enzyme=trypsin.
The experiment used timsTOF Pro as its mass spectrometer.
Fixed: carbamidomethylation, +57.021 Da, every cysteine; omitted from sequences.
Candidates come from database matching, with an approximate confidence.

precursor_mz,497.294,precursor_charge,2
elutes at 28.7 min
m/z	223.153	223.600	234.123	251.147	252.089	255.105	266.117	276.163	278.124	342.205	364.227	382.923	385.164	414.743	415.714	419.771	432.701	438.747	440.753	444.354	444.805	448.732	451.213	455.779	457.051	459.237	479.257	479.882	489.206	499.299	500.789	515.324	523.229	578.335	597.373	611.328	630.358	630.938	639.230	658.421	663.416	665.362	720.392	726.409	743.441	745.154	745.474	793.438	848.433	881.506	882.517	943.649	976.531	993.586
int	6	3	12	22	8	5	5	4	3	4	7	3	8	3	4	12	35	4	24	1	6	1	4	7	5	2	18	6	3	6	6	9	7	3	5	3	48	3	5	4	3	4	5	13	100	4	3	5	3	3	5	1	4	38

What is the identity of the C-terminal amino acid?
The residue is arginine (R).

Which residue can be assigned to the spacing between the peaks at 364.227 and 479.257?
The observed gap, 115.030, agrees with the residue mass of aspartate (D), 115.027.

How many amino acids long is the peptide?
Residues: 8.

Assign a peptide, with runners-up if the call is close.
IHLDLVQR [98%]

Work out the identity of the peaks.
a2+	223.153
b2+	251.147
b3+	364.227
y7++	440.753
b4+	479.257
y4+	515.324
y5+	630.358
y6-NH3+	726.409
y6+	743.441

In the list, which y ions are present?
y4, y5, y6 and y7.

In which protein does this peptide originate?
D-xylonate dehydratase (xylD, Q9A9Z2), residues 67 to 74.

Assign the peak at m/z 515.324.
For m/z 515.324, the assignment is y4+: the last 4 residues (LVQR), charge 1+.

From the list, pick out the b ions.
b2, b3 and b4.